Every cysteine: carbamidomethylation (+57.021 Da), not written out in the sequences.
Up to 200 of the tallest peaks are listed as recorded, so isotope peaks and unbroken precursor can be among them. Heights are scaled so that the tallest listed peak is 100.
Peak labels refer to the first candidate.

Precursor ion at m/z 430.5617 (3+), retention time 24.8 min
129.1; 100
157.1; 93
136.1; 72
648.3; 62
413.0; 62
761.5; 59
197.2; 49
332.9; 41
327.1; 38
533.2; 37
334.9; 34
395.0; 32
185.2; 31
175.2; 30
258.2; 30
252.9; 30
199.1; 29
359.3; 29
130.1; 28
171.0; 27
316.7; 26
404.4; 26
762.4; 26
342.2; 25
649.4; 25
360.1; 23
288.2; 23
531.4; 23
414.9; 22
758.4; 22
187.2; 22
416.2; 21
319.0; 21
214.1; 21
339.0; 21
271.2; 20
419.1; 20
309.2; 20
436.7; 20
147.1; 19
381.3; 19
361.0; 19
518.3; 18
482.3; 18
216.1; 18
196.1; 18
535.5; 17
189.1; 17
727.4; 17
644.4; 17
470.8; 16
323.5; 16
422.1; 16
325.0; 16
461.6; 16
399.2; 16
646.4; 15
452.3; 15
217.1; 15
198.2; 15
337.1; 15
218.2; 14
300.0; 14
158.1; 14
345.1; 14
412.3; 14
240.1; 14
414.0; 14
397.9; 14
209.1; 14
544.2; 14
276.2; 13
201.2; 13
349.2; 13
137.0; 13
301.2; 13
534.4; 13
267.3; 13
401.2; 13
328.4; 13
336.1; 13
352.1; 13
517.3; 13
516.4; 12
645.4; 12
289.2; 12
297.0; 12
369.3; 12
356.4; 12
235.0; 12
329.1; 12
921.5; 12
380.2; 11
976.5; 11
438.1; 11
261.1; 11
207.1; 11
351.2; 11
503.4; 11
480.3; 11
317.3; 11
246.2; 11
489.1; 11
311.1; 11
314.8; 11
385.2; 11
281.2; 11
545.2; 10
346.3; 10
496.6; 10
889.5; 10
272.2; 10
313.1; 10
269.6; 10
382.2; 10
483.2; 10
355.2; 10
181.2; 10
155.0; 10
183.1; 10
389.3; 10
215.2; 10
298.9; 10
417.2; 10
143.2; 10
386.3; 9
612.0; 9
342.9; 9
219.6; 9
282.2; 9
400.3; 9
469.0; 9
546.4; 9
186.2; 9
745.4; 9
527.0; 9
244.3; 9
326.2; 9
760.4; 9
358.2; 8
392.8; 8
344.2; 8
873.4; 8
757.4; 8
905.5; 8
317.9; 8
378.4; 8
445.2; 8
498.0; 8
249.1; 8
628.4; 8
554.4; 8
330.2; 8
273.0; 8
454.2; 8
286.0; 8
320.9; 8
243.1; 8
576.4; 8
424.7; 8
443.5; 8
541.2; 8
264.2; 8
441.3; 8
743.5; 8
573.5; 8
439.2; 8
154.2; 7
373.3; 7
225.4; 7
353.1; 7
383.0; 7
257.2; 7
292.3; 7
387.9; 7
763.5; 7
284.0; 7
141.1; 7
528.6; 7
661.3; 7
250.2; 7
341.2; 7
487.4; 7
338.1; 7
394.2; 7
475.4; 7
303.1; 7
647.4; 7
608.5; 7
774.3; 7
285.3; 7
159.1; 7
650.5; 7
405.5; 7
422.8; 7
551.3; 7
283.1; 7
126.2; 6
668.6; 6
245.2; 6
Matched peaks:
y1 175.2
y2 276.2
y3 404.4
y4 533.2
y5 648.3
y6 761.5
y6 2+ 381.3
y7 889.5
y8 976.5
b2 185.2
b7 757.4
y2-H2O 258.2
y6-H2O 743.5
y1-H2O or a2 157.1
y3 iso1 405.5
y4 iso1 534.4
y5 iso1 649.4
y6 iso1 762.4
Best match: ALESQIDEKTR
How sure: probable, 90%
Alternatives: RGGPNYQTGLAR - outside chance, 5%
The evidence is split between these peptides.
Modified residues: none | Calculated monoisotopic mass: 1288.6623 Da | Mass error: +0.8 ppm | Share of listed intensity explained: 17% | Backbone bonds with an ion: 9 of 10 | Stretches of unproven order: A1-L2

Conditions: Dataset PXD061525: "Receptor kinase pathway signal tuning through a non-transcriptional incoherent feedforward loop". The sample originates from Arabidopsis thaliana. Experimental condition: treatment: CLE45 peptide; material: seedlings; dose: 20 nM; time: 2 h treatment; extract: anti-GFP immunoprecipitate, MAKR5 gel band 60-100 kDa. The proteins were cleaved with trypsin. Instrument = Orbitrap Fusion. MS2 resolution: low (0.5 m/z tolerance).